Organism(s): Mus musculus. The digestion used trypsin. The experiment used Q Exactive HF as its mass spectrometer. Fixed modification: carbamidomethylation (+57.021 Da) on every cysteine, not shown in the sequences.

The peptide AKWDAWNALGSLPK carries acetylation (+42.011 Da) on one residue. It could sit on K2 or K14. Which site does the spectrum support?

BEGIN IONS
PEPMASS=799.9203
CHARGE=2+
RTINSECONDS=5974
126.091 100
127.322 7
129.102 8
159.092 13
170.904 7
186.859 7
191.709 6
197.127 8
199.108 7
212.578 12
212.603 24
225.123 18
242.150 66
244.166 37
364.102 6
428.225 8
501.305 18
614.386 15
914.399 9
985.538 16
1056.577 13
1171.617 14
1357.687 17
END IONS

On the basis of b2 at 242.150, y2 at 244.166 and y5 at 501.305, the site that fits is K2, not K14. K2 is the site: AK(+42.01)WDAWNALGSLPK.

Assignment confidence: very strong
Peak labels:
| m/z | ion |
|---|---|
| 126.091 | immonium K(ac)-NH3 |
| 129.102 | y1-H2O |
| 159.092 | immonium W |
| 225.123 | b2-NH3 |
| 242.150 | b2 |
| 244.166 | y2 |
| 428.225 | b3 |
| 501.305 | y5 |
| 614.386 | y6 |
| 914.399 | b7 |
| 985.538 | y9 |
| 1056.577 | y10 |
| 1171.617 | y11 |
| 1357.687 | y12 |